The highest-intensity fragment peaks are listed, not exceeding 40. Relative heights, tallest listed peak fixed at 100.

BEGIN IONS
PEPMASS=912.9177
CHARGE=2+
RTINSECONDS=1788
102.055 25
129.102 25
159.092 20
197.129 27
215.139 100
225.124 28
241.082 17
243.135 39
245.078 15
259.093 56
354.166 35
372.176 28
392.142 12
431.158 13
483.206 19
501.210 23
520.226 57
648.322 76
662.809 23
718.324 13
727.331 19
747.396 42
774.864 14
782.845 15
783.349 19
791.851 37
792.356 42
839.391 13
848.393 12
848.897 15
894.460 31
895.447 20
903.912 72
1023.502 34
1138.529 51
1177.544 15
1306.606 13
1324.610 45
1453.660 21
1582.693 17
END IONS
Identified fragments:
a2	215.139
y5	648.322
p-18(2+)	903.912
y4	520.226
y2-18	259.093
y9	1138.529
y10	1324.610
y6	747.396
y12(2+) isotope	792.356
b2	243.135
y12(2+)	791.851
b3-18	354.166
y8	1023.502
y7	894.460
b2-18	225.124
b3	372.176
a1	102.055
y10(2+)	662.809
y11	1453.660
imm(W)	159.092
y12-18(2+) isotope	783.349
y11(2+)	727.331
b4-18	483.206
y12	1582.693
int DE	245.078
y13(2+) isotope	848.897
y12-18(2+)	782.845
b12(2+)	774.864
y11-18(2+)	718.324
b13(2+)	839.391
y10-18	1306.606
int EWD	431.158
y13(2+)	848.393
Peptide candidates:
- EIEEWDEFVKKDEE [firm]
Monoisotopic mass: 1823.8101 Da | Mass error: +5.9 ppm | Bonds covered: 12 of 13 | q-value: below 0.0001 | From protein: Transporter (MMP0419, Q6M052) | Species: Methanococcus maripaludis | Measured neutral mass: 1823.821 Da

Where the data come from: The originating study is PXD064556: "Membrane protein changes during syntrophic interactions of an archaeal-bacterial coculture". The study's record names Nitratidesulfovibrio vulgaris str. Hildenborough and Methanococcus maripaludis S2. Recorded for this sample: treatment: monoculture; material: whole cells; medium: CCMA medium, anaerobic, 37 °C; time: stationary phase. enzyme=trypsin. The instrument was Orbitrap Exploris 480, and the fragmentation method was HCD.